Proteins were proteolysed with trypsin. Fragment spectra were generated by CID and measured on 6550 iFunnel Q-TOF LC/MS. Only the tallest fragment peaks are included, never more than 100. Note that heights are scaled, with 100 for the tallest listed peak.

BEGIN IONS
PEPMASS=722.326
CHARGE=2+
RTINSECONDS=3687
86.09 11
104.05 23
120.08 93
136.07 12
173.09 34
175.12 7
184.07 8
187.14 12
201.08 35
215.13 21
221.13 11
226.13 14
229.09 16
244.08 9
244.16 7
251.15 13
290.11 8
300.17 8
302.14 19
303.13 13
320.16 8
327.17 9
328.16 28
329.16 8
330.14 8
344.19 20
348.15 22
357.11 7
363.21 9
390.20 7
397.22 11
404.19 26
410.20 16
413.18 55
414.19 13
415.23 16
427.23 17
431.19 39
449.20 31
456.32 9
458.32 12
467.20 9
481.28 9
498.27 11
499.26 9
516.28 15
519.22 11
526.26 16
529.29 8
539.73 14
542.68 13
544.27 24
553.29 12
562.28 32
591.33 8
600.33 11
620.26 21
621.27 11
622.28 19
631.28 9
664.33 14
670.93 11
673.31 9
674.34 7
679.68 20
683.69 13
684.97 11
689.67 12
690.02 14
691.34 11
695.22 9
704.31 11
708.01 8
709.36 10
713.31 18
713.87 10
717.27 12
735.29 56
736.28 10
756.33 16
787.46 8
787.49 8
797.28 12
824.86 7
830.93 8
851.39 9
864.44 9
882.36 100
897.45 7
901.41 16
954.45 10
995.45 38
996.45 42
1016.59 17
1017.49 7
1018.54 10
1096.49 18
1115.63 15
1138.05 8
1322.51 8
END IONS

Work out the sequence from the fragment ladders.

The precursor appears at m/z 722.326 with charge 2+; its neutral mass is 1442.637 Da.

y fragments, read from the C-terminus, starting with one water and one proton (19.018):
y1 175.12: +156.10 = R
y(n) 404.19: +229.07 = a mass that would fit D + N
y(n) 519.22: +115.03 = D
y(n) 620.26: +101.04 = T
y(n) 735.29: +115.03 = D
y(n) 882.36: +147.07 = F
y(n) 995.45: +113.09 = L/I
y(n) 1096.49: +101.04 = T
Spacing between the final y ion and MH+: 347.15 = a gap, not read here

b ions: N-terminus first, starting mass one proton (1.007):
b2 201.08: +200.07 = a mass that would fit A + E
b3 348.15: +147.07 = F
b4 449.20: +101.05 = T
b5 562.28: +113.08 = L/I
b6 709.36: +147.08 = F

Sequence with mass gaps: [200.07]FTLFDTD[229.07]R. I and L are not distinguished.

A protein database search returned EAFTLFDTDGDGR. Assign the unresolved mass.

200.07: EA, 200.080 by calculation
229.07: GDG, 229.070 by calculation
Whole peptide: calculated 1442.631 Da, measured 1442.637.

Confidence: almost certain, 99%
Peak assignments: 120.08: immonium F, 173.09: a2, 175.12: y1, 201.08: b2, 320.16: a3, 329.16: y3-H2O, 330.14: b3-H2O, 348.15: b3, 404.19: y4, 431.19: b4-H2O, 449.20: b4, 519.22: y5, 539.73: y10-H2O++, 544.27: b5-H2O, 562.28: b5, 620.26: y6, 622.28: y11++, 691.34: b6-H2O, 709.36: b6, 713.31: parent-H2O++, 717.27: y7-H2O, 735.29: y7, 882.36: y8, 995.45: y9, 996.45: y9 M+1, 1096.49: y10